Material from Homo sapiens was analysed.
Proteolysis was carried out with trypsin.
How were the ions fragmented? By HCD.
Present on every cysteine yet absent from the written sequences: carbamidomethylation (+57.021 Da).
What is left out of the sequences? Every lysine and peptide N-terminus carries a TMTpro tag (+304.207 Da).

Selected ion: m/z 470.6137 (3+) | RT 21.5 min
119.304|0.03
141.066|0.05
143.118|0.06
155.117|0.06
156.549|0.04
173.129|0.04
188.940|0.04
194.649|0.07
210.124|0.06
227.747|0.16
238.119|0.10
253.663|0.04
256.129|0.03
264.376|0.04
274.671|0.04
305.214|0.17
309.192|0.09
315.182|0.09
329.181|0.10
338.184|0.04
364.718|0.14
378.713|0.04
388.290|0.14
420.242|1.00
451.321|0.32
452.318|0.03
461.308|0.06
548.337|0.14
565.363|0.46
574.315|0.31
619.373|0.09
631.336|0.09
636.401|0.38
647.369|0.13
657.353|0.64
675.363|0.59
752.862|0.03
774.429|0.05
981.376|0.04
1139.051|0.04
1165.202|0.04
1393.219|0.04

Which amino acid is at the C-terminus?
K, lysine.

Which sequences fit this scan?
  DPGTVANK, probability 99%

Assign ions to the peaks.
420.24 is b1, 657.35 is b4-H2O, 675.36 is b4, 565.36 is y2, 636.40 is y3, 451.32 is y1, 574.32 is b3, 305.21 is tag ion, 548.34 is y2-NH3, 647.37 is a4, 329.18 is int GTVA, 238.12 is int PGT-H2O, 619.37 is y3-NH3, 774.43 is b5, 274.67 is y2-NH3++, 256.13 is int PGT